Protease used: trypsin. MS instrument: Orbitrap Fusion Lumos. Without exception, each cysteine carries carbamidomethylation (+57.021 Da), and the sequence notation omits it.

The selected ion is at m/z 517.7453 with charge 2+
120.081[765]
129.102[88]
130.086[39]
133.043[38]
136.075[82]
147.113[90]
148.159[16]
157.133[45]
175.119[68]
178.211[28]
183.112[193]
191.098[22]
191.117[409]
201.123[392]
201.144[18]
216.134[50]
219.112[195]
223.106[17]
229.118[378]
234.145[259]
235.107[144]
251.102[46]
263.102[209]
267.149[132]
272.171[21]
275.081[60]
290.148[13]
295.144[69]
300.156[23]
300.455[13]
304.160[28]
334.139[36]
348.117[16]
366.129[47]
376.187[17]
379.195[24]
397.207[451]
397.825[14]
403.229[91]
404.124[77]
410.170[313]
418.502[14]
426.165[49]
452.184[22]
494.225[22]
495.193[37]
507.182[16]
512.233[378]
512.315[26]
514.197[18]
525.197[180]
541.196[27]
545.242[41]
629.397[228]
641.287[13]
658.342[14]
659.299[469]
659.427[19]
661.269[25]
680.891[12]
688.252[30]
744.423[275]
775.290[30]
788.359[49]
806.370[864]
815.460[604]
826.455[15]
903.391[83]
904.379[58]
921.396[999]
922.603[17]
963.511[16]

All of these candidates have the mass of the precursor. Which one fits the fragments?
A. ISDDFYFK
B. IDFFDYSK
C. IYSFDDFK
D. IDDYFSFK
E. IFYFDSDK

Answer: B (IDFFDYSK).

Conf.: very strong, 99%
Fragment assignments:
mz,ion
120.081,immonium F
129.102,y1-18
130.086,y1-17
136.075,immonium Y
147.113,y1
201.123,a2
216.134,y2-18
223.106,internal YS-28
229.118,b2
234.145,y2
235.107,internal DF-28
251.102,internal YS
263.102,internal DF
267.149,internal FF-28
295.144,internal FF
348.117,internal DYS-18
366.129,internal DYS
376.187,b3
379.195,y3-18
397.207,y3
410.170,internal DFF
426.165,internal FDY
494.225,y4-18
512.233,y4
525.197,internal DFFD
641.287,y5-18
659.299,y5
788.359,y6-18
806.370,y6
903.391,y7-18
921.396,y7